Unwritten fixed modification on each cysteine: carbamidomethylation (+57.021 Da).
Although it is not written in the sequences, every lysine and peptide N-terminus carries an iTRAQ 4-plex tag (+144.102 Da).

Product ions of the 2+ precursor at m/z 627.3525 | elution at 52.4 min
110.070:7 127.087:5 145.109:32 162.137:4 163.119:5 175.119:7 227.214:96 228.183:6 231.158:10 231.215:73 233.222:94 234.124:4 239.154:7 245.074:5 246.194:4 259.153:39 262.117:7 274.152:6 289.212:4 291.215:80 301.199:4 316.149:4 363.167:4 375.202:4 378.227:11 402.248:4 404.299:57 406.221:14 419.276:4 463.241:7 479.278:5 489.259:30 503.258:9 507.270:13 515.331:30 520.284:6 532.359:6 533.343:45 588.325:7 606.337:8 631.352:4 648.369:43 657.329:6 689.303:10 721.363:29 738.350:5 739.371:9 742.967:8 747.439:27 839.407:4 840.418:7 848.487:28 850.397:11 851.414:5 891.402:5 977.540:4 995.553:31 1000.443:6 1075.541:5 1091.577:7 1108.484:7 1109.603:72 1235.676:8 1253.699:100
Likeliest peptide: NFTVDELK, 99%
Modified residues: only the fixed ones | Theoretical neutral mass: 1252.6907 Da | Error: -0.2 ppm | Backbone bonds with an ion: 7 of 7 | Residues whose order the peaks leave open: none
Assignments: y1+ at 291.215, y2+ at 404.299, y3+ at 533.343, y4+ at 648.369, y5+ at 747.439, y6+ at 848.487, y7+ at 995.553, b1+ at 259.153, b2+ at 406.221, b3+ at 507.270, b4+ at 606.337, b5+ at 721.363, y3-H2O+ at 515.331, y7-H2O+ at 977.540, b3-H2O+ at 489.259, b4-H2O+ at 588.325, a1+ at 231.158, a2+ at 378.227, a3+ at 479.278, precursor+ at 1253.699, int. TVD at 316.149, tag ion at 145.109

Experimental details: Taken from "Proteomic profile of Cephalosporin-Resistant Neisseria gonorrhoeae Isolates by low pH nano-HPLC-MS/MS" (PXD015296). Species sampled: Neisseria gonorrhoeae. Recorded for this sample: material: cells; medium: GC agar; time: 20 h growth; extract: whole-cell lysate, tryptic peptides; itraq channels: reference strain ATCC 49226 (114) and three cephalosporin-resistant clinical isolates (115, 116, 117). For digestion, trypsin was used. Measured on Q Exactive.